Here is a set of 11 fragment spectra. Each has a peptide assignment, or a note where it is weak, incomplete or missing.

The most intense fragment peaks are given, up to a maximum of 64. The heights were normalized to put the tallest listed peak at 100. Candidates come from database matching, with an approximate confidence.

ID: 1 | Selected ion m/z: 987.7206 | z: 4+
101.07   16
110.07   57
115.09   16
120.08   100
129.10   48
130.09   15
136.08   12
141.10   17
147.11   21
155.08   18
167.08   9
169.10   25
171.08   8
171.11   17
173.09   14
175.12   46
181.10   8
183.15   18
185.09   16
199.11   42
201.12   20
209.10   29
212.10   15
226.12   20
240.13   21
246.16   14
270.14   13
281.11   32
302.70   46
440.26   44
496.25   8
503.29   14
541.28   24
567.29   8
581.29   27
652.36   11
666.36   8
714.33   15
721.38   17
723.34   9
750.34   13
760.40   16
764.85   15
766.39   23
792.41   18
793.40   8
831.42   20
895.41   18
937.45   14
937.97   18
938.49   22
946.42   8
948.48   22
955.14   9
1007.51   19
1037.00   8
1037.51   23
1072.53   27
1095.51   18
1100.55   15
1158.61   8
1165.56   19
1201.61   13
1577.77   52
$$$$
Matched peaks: 175.12 y1, 246.16 y2, 503.29 y5, 721.38 y7, 792.41 y8, 1095.51 y11, 1577.77 y16, 1037.00 y21(2+), 1072.53 y22(2+), 1165.56 y24(2+), 199.11 b2, 946.42 b8, 723.34 b13(2+), 181.10 b2-H2O, 714.33 b13-H2O(2+), 764.85 b14-H2O(2+), 171.11 a2, 270.14 internal-PAT, 101.07 Q immonium, 110.07 H immonium
Interpretation: TPS(+79.97)PNNRVPATTETASVASLSAHPQSAVSSEASMGSLAR via the M+1 peak (70%) or T(+79.97)PSPNNRVPATTETASVASLSAHPQSAVSSEASMGSLAR via the M+1 peak (15%)
The peaks do not settle the modification site.

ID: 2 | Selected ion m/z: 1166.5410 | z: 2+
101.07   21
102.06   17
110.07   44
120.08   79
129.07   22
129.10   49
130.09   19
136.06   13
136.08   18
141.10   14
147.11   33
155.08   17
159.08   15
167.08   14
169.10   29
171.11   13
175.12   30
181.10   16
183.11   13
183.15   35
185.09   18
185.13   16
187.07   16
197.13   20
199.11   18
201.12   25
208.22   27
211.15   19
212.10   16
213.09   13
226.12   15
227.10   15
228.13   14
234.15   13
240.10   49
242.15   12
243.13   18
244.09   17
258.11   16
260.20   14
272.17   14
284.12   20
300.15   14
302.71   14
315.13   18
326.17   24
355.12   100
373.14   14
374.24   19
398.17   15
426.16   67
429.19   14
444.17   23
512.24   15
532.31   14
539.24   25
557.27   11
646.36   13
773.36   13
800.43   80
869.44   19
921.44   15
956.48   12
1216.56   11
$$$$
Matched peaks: 147.11 y1, 260.20 y2, 374.24 y3, 532.31 y5, 646.36 y6, 800.43 y8, 258.11 b2, 373.14 b3, 444.17 b4, 129.10 y1-H2O, 130.09 y1-NH3, 956.48 y10-H3PO4, 240.10 b2-H2O, 355.12 b3-H2O, 426.16 b4-H2O, 539.24 b5-H2O, 102.06 a1, 155.08 internal-PG, 159.08 internal-SA, 183.11 internal-SL-H2O, 185.13 internal-AI, 187.07 internal-DA, 201.12 internal-SL, 228.13 internal-NL, 243.13 internal-IE, 244.09 internal-QD, 300.15 internal-DAI, 315.13 internal-QDA, 101.07 Q immonium, 120.08 F immonium
Interpretation: EQDAIESLLFMSS(+79.97)PGNSANLK via the M+1 peak (75%) or EQDAIESLLFMS(+79.97)SPGNSANLK via the M+1 peak (15%) or EQDAIES(+79.97)LLFMSSPGNSANLK via the M+1 peak (5%)
The peaks do not settle the modification site.

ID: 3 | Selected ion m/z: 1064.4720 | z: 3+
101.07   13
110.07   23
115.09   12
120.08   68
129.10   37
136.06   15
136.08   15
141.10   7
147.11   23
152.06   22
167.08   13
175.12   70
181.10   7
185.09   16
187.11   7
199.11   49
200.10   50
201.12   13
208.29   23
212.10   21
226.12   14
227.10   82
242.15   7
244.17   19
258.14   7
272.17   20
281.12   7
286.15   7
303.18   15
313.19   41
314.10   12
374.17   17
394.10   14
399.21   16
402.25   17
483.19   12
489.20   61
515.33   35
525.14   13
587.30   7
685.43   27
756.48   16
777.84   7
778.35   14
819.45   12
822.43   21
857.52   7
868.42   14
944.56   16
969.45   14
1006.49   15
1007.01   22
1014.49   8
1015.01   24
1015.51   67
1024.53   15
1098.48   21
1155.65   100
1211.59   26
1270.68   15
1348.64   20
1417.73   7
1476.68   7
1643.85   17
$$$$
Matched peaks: 175.12 y1, 303.18 y2, 402.25 y3, 515.33 y4, 685.43 y6, 756.48 y7, 857.52 y8, 944.56 y9, 1155.65 y11, 1270.68 y12, 1643.85 y15, 822.43 y15(2+), 212.10 b2-H3PO4, 394.10 b3-NH3, 525.14 b4-NH3, 101.07 a1, 242.15 internal-AGI, 374.17 internal-PEF, 489.20 internal-PEFD, 120.08 F immonium
Interpretation: QT(+79.97)TMMSNASDDTAIPEFDPNSTAGILVQR via the M+1 peak (50%) or QTT(+79.97)MMSNASDDTAIPEFDPNSTAGILVQR via the M+1 peak (25%) or QT(+79.97)TMMSN(+0.98)ASDDTAIPEFDPNSTAGILVQR (10%)

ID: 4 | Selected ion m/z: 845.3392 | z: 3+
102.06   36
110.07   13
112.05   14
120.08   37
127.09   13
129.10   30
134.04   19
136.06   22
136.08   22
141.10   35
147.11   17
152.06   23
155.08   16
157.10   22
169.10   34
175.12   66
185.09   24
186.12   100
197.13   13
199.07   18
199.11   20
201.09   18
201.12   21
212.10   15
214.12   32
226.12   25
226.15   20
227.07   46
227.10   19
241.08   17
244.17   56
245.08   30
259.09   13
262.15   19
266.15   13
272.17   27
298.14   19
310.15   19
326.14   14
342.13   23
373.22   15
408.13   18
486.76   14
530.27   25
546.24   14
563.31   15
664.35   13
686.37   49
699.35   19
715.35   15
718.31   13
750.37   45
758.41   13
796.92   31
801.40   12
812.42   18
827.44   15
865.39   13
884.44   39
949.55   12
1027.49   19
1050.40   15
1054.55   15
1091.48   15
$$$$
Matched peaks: 175.12 y1, 262.15 y2, 750.37 y6, 865.39 y7, 1091.48 y9, 546.24 y9(2+), 214.12 b2, 686.37 y6-CH4SO, 1027.49 y9-CH4SO, 326.14 b3-NH3, 186.12 a2, 342.13 internal-PED, 102.06 E immonium
Interpretation: NVEEDNESDLS(+79.97)EPEDPMM(+15.99)LSR via the M+2 peak (40%) or NVEEDNES(+79.97)DLSEPEDPMM(+15.99)LSR via the M+2 peak (10%) or NVEEDNES(+79.97)DLSEPEDPM(+15.99)MLSR via the M+2 peak (5%)
The peaks do not settle the modification site.

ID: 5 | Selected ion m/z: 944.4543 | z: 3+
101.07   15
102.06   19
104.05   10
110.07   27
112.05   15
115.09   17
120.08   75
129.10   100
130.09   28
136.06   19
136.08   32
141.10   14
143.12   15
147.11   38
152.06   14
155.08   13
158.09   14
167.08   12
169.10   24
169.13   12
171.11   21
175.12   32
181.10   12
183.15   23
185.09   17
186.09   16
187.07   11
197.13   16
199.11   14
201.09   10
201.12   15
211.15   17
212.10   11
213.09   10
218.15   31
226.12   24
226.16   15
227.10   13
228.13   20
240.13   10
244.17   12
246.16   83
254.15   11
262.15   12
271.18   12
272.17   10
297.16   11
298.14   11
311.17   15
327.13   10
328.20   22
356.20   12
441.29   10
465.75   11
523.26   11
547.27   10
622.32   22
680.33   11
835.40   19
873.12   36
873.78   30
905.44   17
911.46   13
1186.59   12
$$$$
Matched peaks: 175.12 y1, 246.16 y2, 181.10 y3(2+), 905.44 y9, 213.09 b2, 298.14 b5(2+), 158.09 y1-NH3, 523.26 b9-H3PO4(2+), 622.32 b11-H3PO4(2+), 1186.59 b22-H3PO4(2+), 185.09 a2, 911.46 precursor-H3PO4(3+), 101.07 Q immonium, 102.06 E immonium
Interpretation: DPERPRPQS(+79.97)PTDKILDSEALSGDAR via the M+1 peak (70%)

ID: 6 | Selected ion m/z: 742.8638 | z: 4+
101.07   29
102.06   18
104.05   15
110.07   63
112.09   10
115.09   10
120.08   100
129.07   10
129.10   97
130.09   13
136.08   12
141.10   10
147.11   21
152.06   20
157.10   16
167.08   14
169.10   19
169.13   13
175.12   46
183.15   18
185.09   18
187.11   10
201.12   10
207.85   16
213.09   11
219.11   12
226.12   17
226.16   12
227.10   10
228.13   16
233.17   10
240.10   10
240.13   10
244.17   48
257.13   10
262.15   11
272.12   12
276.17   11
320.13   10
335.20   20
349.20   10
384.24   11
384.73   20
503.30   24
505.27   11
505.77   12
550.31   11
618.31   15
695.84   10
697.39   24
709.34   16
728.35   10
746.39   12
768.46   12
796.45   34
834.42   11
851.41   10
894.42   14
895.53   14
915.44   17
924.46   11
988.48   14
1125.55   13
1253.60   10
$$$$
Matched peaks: 175.12 y1, 262.15 y2, 503.30 y4, 746.39 y6, 988.48 y8, 1125.55 y9, 1253.60 y10, 695.84 y11(2+), 384.24 b3, 894.42 b7, 851.41 y14-NH3(2+), 915.44 y15-NH3(2+), 120.08 b2-NH3(2+), 550.31 b5-H3PO4, 697.39 b6-H3PO4, 349.20 b6-H3PO4(2+), 796.45 b7-H3PO4, 895.53 b8-H3PO4, 101.07 Q immonium, 110.07 H immonium, 112.09 R-NH3 immonium
Interpretation: VRQPS(+79.97)FVVQQQSLHQHNQQDLQSR via the M+1 peak (95%)
Formula: C122H196N43O42P; Monoisotopic mass: 2966.4261 Da; Backbone bonds with an ion: 10 of 23; Order taken from the database: V1-Q3, P4-V7, V8-L13, N17-Q18, Q19-D20, L21-Q22

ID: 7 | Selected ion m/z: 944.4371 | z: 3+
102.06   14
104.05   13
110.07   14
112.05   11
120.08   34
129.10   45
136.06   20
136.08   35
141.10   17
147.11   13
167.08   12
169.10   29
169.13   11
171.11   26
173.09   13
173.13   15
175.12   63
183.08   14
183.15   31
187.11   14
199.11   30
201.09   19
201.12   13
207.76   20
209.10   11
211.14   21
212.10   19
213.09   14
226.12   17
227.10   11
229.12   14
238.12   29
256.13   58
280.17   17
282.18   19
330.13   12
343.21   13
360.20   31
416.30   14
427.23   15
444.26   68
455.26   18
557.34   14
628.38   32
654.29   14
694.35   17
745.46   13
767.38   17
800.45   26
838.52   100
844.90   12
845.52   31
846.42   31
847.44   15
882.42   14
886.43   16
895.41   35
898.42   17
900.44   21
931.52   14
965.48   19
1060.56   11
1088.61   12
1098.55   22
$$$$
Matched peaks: 175.12 y1, 444.26 y4, 557.34 y5, 628.38 y6, 838.52 y8, 1088.61 y10, 187.11 b2, 886.43 b9, 427.23 y4-NH3, 169.10 b2-H2O, 256.13 b3-H2O, 282.18 internal-PIA, 136.08 Y immonium
Interpretation: VSSIPNSNSAT(+79.97)PAAS(+79.97)PTSYPIALPATR via the M+1 peak (50%) or VSSIPNSNSATPAAS(+79.97)PT(+79.97)SYPIALPATR via the M+1 peak (15%) or VSSIPNSNSAT(+79.97)PAASPT(+79.97)SYPIALPATR via the M+1 peak (5%)
The peaks do not settle the modification site.

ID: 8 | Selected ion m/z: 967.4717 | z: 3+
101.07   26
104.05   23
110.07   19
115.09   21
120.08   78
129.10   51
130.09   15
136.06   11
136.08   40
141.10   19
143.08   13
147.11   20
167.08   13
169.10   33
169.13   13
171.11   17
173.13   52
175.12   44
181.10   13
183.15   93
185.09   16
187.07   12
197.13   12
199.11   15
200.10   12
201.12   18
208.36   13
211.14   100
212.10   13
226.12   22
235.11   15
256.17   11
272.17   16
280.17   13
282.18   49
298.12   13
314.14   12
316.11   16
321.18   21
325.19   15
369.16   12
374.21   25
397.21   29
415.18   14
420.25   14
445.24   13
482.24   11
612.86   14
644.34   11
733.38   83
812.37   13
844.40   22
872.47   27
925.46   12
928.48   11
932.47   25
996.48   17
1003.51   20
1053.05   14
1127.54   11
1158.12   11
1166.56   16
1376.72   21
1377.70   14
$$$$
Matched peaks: 147.11 y1, 321.18 y3, 420.25 y4, 733.38 y7, 932.47 y9, 1003.51 y10, 1166.56 y11, 1376.72 y13, 129.10 y1-H2O, 130.09 y1-NH3, 844.40 y8-NH3, 298.12 b3-H3PO4, 369.16 b4-H3PO4, 482.24 b5-H3PO4, 812.37 b9-H3PO4, 996.48 b11-H3PO4, 282.18 internal-PAL, 314.14 internal-PTD, 374.21 internal-PLY, 397.21 internal-PALD, 445.24 internal-APLY, 101.07 Q immonium, 104.05 M immonium, 136.08 Y immonium
Interpretation: S(+79.97)MPALDSAGLAM(+15.99)PLAPLYAAQPTDVSSK via the M+2 peak (70%) or SMPALDS(+79.97)AGLAM(+15.99)PLAPLYAAQPTDVSSK via the M+2 peak (20%)
The peaks do not settle the modification site.

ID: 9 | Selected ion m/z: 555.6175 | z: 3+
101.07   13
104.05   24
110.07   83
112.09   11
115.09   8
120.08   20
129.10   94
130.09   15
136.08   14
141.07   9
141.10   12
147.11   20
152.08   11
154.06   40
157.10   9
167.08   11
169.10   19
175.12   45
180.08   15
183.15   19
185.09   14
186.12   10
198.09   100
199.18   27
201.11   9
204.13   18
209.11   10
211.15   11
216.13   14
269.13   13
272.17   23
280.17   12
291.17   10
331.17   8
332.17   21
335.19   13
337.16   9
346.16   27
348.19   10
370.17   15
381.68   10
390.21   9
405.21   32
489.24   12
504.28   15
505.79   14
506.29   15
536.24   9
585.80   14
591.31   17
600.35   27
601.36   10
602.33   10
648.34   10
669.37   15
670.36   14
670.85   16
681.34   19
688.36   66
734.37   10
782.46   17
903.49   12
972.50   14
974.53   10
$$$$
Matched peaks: 147.11 y1, 204.13 y2, 291.17 y3, 348.19 y4, 405.21 y5, 504.28 y6, 591.31 y7, 688.36 y8, 903.49 y10, 974.53 y11, 648.34 y14(2+), 141.07 b2, 198.09 b3, 269.13 b4, 370.17 b5, 346.16 b8(2+), 381.68 b9(2+), 489.24 b11(2+), 129.10 y1-H2O, 130.09 y1-NH3, 186.12 y2-H2O, 670.36 y8-H2O, 180.08 b3-H2O, 536.24 b7-H2O, 337.16 b8-H2O(2+), 157.10 internal-VG, 167.08 internal-PS-H2O, 185.09 internal-PS, 216.13 internal-SK, 110.07 H immonium
Interpretation: T(-18.01)GGATPSHASKPSVGGSGK (85%)
Formula: C69H113N23O25; Monoisotopic mass: 1663.8278 Da; Backbone bonds with an ion: 14 of 18; Order taken from the database: T1-G2, P6-H8, S10-K11

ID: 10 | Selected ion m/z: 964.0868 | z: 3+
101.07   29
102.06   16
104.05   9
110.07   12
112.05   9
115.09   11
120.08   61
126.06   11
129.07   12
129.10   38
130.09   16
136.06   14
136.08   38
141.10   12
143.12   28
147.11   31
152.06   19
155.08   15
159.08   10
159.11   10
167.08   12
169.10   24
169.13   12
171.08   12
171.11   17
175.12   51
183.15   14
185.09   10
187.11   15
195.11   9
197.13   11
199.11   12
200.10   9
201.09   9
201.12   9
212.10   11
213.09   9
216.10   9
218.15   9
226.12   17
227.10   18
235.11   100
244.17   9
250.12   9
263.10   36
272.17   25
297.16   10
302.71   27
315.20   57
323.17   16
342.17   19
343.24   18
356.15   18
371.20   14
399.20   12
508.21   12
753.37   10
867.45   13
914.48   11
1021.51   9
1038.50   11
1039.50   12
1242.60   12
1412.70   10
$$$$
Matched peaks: 147.11 y1, 218.15 y2, 315.20 y3, 263.10 b2, 129.10 y1-H2O, 130.09 y1-NH3, 201.12 y2-NH3, 235.11 a2, 297.16 internal-AQP, 356.15 internal-PEE, 101.07 Q immonium, 102.06 E immonium, 120.08 F immonium
Interpretation: DFST(+79.97)PEESFEEVGLNDDKQQAQPAK via the M+1 peak (70%) or DFS(+79.97)TPEESFEEVGLNDDKQQAQPAK via the M+1 peak (15%) or DFSTPEES(+79.97)FEEVGLNDDKQQAQPAK via the M+1 peak (5%)
The peaks do not settle the modification site.

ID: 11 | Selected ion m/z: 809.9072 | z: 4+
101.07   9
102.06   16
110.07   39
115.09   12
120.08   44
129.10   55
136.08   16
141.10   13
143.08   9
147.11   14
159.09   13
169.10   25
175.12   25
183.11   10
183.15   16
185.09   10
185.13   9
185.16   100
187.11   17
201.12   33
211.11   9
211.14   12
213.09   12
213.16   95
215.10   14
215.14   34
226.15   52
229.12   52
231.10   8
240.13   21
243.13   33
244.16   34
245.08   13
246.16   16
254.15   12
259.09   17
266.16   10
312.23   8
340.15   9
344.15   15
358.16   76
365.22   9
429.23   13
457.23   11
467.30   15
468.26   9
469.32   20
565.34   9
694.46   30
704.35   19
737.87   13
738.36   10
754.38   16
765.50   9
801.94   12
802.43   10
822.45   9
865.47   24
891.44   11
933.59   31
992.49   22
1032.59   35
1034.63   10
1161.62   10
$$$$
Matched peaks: 147.11 y1, 244.16 y2, 469.32 y4, 694.46 y6, 765.50 y7, 933.59 y9, 467.30 y9(2+), 1034.63 y10, 213.16 b2, 312.23 b3, 129.10 y1-H2O, 226.15 y2-H2O, 801.94 y16-H3PO4(2+), 185.16 a2, 240.13 internal-PAA, 340.15 internal-VEE-H2O, 344.15 internal-VED, 358.16 internal-VEE, 457.23 internal-VEEV, 102.06 E immonium, 110.07 H immonium
Interpretation: VLVEEVEDEDLHKPVS(+79.97)SSETPAAPKPKPK via the M+1 peak (30%) or VLVEEVEDEDLHKPVSS(+79.97)SETPAAPKPKPK via the M+1 peak (30%) or VLVEEVEDEDLHKPVSSS(+79.97)ETPAAPKPKPK via the M+1 peak (20%) or VLVEEVEDEDLHKPVSSSET(+79.97)PAAPKPKPK via the M+1 peak (10%)
The peaks do not settle the modification site.

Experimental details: The sample was obtained from Neurospora crassa. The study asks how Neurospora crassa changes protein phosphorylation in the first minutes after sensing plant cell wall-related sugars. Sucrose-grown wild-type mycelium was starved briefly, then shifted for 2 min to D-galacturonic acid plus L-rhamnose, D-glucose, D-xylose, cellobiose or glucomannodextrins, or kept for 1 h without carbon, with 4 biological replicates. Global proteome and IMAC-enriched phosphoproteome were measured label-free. Peptides were generated by digestion with trypsin. Instrument for these spectra: Q Exactive.